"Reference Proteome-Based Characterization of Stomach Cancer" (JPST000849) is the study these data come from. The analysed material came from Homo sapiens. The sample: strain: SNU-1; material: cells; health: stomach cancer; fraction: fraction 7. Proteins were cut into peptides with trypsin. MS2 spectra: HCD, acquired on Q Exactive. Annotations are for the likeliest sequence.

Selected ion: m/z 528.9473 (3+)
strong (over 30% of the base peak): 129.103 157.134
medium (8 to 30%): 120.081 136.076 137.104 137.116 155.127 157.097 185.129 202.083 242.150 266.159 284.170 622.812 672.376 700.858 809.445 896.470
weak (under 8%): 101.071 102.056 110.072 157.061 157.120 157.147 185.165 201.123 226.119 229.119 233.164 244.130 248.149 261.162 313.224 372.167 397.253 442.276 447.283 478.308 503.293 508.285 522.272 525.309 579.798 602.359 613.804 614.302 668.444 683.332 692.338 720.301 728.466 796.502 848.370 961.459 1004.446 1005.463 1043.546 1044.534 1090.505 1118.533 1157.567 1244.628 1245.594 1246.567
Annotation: y1 at 155.127, y2 at 284.170, y3 at 397.253, y4 at 525.309, y5 at 672.376, y6 at 809.445, y7 at 896.470, y8 at 1043.546, y8 2+ at 522.272, y9 at 1157.567, y10 at 1244.628, y10 2+ at 622.812, y12 2+ at 700.858, b2 at 185.129, b3 at 242.150, y1-H2O at 137.116, y2-H2O at 266.159, y4-NH3 at 508.285, y10-H2O 2+ at 613.804, y10-NH3 2+ at 614.302, y12-NH3 2+ at 692.338, a2 at 157.134, internal-GV-CO at 129.103, internal-GV at 157.097, internal-SN at 202.083, internal-GVS-H2O at 226.119, internal-GVS at 244.130, internal-FSH at 372.167, imm(Q) at 101.071, imm(E) at 102.056, imm(H) at 110.072, imm(F) at 120.081
Putative peptide: ALGVSNFSHFQIEK(+8)
Match confidence: 0.99
Calculated mass: 1583.8187 Da; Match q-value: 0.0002; Protein: Aldo-keto reductase family 1 member B10 (AKR1B10, O60218); Protein positions: 156-169; Precursor neutral mass: 1583.820 Da